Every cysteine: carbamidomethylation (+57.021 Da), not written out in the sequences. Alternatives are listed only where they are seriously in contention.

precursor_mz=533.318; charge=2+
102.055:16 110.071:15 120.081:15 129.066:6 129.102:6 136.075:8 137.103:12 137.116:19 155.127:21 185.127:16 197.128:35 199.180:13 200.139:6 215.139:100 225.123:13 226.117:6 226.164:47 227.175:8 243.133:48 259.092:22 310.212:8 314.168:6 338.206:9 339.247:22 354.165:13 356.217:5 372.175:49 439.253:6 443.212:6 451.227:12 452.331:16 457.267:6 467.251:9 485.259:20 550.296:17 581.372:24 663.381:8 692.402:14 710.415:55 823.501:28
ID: ELIEELIAK(+8.01) [0.99]
Modifications: a heavy SILAC label on K9
Calculated monoisotopic mass: 1064.6209 Da
Share of listed intensity explained: 78%
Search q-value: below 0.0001
Neutral mass: 1064.621 Da
Peaks accounted for: 102.055 a1, 137.116 y1-18, 155.127 y1, 185.127 internal-IA, 199.180 internal-LI-28, 215.139 a2, 225.123 b2-18, 226.164 y2, 227.175 internal-LI, 243.133 b2, 259.092 internal-EE, 338.206 b3-18, 339.247 y3, 354.165 internal-IEE-18, 356.217 b3, 372.175 internal-IEE, 452.331 y4, 457.267 a4, 467.251 b4-18, 485.259 b4, 581.372 y5, 692.402 y6-18, 710.415 y6, 823.501 y7

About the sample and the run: Source species: Homo sapiens. Recorded for this sample: strain: HEK293T; material: nuclear extract pull-down; extract: mononucleosome pull-down, in-gel digest; bait: H2AK119ub1 mononucleosome and unmodified H2A mononucleosome mixed. Cleavage enzyme: trypsin. For these measurements the instrument was Q Exactive and fragmentation was done by HCD.